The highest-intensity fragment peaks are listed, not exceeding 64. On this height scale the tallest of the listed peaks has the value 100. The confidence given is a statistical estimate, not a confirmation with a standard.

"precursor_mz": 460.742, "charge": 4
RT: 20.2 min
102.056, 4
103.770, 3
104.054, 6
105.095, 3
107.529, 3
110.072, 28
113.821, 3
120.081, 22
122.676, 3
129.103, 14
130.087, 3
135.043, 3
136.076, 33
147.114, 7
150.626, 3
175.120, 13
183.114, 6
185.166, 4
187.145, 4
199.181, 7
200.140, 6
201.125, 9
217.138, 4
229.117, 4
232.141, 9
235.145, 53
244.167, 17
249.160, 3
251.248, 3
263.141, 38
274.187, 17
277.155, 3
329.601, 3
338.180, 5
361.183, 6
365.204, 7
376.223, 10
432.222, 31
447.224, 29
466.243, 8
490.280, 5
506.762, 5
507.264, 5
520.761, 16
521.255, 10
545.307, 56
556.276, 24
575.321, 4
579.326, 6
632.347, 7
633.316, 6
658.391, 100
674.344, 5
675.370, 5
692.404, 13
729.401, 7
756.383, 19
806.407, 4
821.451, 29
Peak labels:
- 102.056: immonium E
- 104.054: immonium M
- 110.072: immonium H
- 120.081: immonium F
- 129.103: y1-H2O
- 130.087: y1-NH3
- 136.076: immonium Y
- 147.114: y1
- 244.167: y2
- 365.204: y7^2+
- 447.224: b7^2+
- 490.280: b4
- 520.761: b8^2+
- 556.276: b9^2+
- 575.321: y5
- 632.347: y6
- 633.316: b11^2+
- 729.401: y7
- 756.383: b6
Top candidate: RYIGEHHFAPGSMLPK
Estimated confidence: secure
Alternative assignments: none
Calculated monoisotopic mass: 1838.9250 Da; Explained intensity: 34%; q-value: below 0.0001; Protein: Carbamate kinase (DEACI_0288, A0A8S0XD03); Protein positions: 263-278; Measured neutral mass: 1838.939 Da; Residues whose order the peaks leave open: R1-G4, E5-H6, S12-L14
Probable co-eluting peptide: VYLLAEGR, 2+, precursor 460.77. Ions: y1 175.120, y2 232.141, b2 263.141, y3 361.183, b3 376.223, y4 432.222, y5 545.307, y6 658.391, y7 821.451

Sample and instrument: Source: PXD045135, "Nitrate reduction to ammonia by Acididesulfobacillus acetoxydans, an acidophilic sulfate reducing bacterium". Biological source: Acididesulfobacillus acetoxydans. Sample conditions: strain: DSM 29876; material: cells; medium: anoxic basal medium with glycerol and yeast extract; time: mid-exponential phase; treatment: nitrate as electron acceptor (20 mM nitrate). Proteins were cut into peptides with trypsin. Measured on Orbitrap Exploris 480 (HCD).